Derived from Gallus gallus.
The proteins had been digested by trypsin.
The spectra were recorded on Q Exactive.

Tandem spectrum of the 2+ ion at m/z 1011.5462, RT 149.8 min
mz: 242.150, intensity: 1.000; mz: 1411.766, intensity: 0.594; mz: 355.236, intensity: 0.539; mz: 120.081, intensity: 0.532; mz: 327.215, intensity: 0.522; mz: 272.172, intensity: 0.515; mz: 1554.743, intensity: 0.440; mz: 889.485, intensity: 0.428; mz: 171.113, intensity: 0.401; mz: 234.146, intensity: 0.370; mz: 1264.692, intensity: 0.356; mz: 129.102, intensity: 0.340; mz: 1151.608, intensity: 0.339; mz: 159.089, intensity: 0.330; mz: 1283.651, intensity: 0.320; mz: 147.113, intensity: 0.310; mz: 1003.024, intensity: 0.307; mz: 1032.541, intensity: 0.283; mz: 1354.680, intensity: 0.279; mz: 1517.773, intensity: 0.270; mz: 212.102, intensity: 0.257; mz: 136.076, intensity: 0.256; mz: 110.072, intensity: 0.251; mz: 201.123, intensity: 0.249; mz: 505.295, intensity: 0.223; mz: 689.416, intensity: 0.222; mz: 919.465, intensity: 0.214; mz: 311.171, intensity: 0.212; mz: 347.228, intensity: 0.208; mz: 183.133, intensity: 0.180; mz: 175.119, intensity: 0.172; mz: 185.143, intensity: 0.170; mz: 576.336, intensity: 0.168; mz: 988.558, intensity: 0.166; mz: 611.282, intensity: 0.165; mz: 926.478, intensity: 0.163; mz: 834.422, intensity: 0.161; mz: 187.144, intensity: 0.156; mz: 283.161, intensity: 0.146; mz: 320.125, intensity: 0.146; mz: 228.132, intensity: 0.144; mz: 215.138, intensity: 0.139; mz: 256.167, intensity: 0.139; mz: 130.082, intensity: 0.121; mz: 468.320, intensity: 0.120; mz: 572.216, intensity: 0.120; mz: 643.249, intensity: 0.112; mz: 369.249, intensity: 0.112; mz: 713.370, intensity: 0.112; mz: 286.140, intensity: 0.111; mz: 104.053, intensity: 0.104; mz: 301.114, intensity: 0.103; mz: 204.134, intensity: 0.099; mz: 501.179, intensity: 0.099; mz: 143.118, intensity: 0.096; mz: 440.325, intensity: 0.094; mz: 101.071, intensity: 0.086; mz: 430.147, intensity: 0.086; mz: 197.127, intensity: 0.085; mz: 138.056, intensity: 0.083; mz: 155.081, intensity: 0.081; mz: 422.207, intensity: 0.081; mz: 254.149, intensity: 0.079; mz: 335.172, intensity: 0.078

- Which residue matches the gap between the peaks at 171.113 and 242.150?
  The spacing comes out at 71.037. That corresponds to alanine (A), residue mass 71.037.

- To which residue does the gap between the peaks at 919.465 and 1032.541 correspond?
  The gap equals 113.076 and corresponds to leucine or isoleucine (L/I), which has a residue mass of 113.084.

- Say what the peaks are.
  immonium H 110.072, y(1)-H2O 129.102, a(2) 143.118, y(1) 147.113, b(2) 171.113, int(TL-CO) 187.144, int(TL-H2O) 197.127, int(LS) 201.123, int(TL) 215.138, y(2) 234.146, b(3) 242.150, int(AAL) 256.167, y(3) 347.228, b(4) 355.236, int(AALI) 369.249, a(5) 440.325, b(5) 468.320, y(5) 505.295, y(6) 576.336, y(7) 689.416, y(14)^2 713.370, y(16)^2 834.422, y(9) 919.465, y(18)^2 926.478, p-NH3^2 1003.024, y(10) 1032.541, y(11)-H2O 1151.608, y(12) 1283.651, y(13) 1354.680, b(15) 1517.773

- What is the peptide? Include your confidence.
  VAALIEAANHIDDIAGTLSK
Match probability: 99%

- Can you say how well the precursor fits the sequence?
  With a calculated m/z of 1011.5469, the error comes to -0.7 ppm.

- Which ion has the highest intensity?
  Peak m/z 242.150 -> b(3): the first 3 residues (VAA), charge 1+.

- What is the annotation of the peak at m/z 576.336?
  What appears at m/z 576.336 is y(6), namely the last 6 residues (AGTLSK), charge 1+.

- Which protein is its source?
  Hemoglobin subunit alpha-A (HBAA, P01994), residues 64 to 83 (other genes whose proteins hold it: 1).